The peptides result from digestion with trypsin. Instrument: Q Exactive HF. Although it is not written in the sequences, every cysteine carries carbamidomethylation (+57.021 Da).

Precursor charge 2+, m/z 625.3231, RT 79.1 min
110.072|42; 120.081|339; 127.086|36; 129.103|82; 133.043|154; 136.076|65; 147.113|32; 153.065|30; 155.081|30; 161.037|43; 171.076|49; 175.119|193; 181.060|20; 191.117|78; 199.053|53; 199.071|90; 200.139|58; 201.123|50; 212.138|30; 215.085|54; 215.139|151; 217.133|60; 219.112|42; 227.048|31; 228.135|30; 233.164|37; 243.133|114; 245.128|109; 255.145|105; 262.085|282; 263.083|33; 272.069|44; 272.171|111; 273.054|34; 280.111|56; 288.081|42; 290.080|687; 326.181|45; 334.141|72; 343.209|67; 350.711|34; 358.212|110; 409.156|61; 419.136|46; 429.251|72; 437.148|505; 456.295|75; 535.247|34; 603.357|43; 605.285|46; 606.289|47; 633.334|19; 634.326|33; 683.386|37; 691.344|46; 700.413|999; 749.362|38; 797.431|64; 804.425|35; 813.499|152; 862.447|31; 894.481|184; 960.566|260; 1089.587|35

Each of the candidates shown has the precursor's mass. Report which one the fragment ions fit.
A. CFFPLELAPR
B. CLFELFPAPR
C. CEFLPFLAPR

Selected: C, CEFLPFLAPR. b and y ions matched: 4 for A, 5 for B and 11 for C.

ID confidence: secure, 99%
Annotated peaks: 700.413 is y6 | 290.080 is b2 | 437.148 is b3 | 120.081 is immonium F | 262.085 is a2 | 960.566 is y8 | 175.119 is y1 | 133.043 is a1 | 813.499 is y7 | 272.171 is y2 | 358.212 is int. FLP | 245.128 is int. PF | 255.145 is y2-NH3 | 456.295 is y4 | 429.251 is int. PFLA | 343.209 is y3 | 409.156 is a3 | 217.133 is int. PF-CO | 419.136 is b3-H2O | 326.181 is y3-NH3 | 272.069 is b2-H2O | 603.357 is y5 | 683.386 is y6-NH3 | 350.711 is y6^2